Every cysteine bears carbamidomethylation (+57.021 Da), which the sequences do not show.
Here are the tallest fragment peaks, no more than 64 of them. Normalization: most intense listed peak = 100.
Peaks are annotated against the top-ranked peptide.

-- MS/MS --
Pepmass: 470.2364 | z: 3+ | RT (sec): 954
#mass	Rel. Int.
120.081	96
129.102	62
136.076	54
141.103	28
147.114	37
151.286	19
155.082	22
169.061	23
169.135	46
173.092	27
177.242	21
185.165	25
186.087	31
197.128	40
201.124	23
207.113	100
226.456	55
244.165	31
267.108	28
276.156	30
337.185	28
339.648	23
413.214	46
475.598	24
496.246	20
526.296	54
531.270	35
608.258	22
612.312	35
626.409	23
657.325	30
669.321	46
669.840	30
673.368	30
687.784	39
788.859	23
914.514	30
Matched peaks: y1 at 147.114 | y2 at 276.156 | y3 at 413.214 | y3++ at 207.113 | y4 at 526.296 | y5 at 673.368 | y5++ at 337.185 | y8 at 914.514 | y11++ at 612.312 | y12++ at 669.321 | b2 at 186.087 | y1-H2O at 129.102 | b2-NH3 at 169.061 | internal-HE at 267.108 | F immonium at 120.081
Proposed peptides:
- ANGDHGAIFLHEK [secure]
Chemical formula: C62H93N19O19
Explained intensity: 51%

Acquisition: Recorded for this sample: organism: Mycobacterium smegmatis; material: cell lysate immunoprecipitate; treatment: anti-FLAG pull-down; time: 12 h growth. Protease: trypsin. The peptide ions were fragmented by HCD; the mass spectrometer was orbitrap.